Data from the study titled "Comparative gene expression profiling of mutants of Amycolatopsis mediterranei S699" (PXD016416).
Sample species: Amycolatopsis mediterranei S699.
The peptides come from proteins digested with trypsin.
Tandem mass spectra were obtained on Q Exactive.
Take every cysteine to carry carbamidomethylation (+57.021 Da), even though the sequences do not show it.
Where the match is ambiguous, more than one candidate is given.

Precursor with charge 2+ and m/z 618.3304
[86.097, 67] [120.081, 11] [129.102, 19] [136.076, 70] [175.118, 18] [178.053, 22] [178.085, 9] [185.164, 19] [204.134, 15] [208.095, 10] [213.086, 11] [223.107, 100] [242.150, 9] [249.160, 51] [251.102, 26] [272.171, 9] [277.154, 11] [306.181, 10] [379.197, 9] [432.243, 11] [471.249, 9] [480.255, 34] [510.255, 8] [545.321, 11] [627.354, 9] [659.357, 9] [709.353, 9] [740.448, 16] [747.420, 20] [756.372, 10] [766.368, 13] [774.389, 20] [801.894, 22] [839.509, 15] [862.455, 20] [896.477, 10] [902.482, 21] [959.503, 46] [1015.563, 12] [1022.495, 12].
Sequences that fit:
1. IYPDTTILDGK (confident, 99%)
Modifications: none
Chemical formula: C56H90N12O19
Intensity explained: 48%
Backbone bonds with an ion: 6 of 10
Observed mass: 1234.646 Da
Order taken from the database: I1-Y2, L8-D9, G10-K11
Peaks accounted for: 136.076 immonium Y, 86.097 immonium L/I, 249.160 a_2, 959.503 y_9, 480.255 y_9 2+, 862.455 y_8, 747.420 y_7, 129.102 y_1-H2O, 204.134 y_2, 432.243 y_4, 545.321 y_5, 213.086 PD internal, 277.154 b_2, 471.249 y_9-H2O 2+
Likely co-fragmented peptide: SYANSDEALKDNWLAR/3 at m/z 618.30, with 175.118 y_1, 251.102 b_2, 659.357 y_5, 774.389 y_6, 902.482 y_7, 1015.563 y_8